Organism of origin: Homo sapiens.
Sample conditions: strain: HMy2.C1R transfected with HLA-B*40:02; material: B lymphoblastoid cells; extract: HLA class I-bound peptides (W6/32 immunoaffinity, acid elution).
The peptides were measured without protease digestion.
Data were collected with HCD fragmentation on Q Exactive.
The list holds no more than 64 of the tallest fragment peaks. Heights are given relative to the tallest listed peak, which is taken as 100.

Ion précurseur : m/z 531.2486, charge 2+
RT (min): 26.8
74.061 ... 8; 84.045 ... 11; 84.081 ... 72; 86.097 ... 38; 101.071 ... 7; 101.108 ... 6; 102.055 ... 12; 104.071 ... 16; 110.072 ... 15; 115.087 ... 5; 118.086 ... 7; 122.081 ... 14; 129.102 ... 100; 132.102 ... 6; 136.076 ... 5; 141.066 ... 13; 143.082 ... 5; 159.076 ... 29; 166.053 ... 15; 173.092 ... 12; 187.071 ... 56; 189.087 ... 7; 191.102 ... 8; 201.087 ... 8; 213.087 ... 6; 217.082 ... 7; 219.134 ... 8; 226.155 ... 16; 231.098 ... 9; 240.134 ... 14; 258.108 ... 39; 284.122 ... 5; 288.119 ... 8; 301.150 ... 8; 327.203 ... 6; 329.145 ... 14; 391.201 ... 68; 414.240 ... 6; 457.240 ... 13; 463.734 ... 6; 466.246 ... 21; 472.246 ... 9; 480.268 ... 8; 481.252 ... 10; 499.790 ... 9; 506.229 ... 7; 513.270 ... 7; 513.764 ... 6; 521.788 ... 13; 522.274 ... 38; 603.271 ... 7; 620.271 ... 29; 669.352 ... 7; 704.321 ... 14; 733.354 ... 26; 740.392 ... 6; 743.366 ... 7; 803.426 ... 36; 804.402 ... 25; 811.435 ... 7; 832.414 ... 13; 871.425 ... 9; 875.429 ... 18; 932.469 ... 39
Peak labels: {"y1+": 166.053, "y3+": 391.201, "y4+": 506.229, "y5+": 620.271, "y6+": 733.354, "y8+": 875.429, "b2+": 187.071, "b3+": 258.108, "b4+": 329.145, "y3-CH4SO+": 327.203, "y6-CH4SO+": 669.352, "y7-CH4SO+": 740.392, "y8-CH4SO+": 811.435, "a2+": 159.076, "a4+": 301.150, "immonium E-H2O": 84.045, "immonium K-NH3": 84.081, "immonium L/I": 86.097, "immonium K": 101.108, "immonium E": 102.055}
Assignment: GEAALNDPKM[Oxidation]
Match probability: 99%
Molecular formula: C43H72N12O17S
Calculated mass: 1060.4859 Da
Precursor error: -3.1 ppm
Explained intensity: 44%
Bond coverage: 7 of 9
From protein: Cullin-1 (CUL1, Q13616)
Protein positions: 356-365
Precursor neutral mass: 1060.483 Da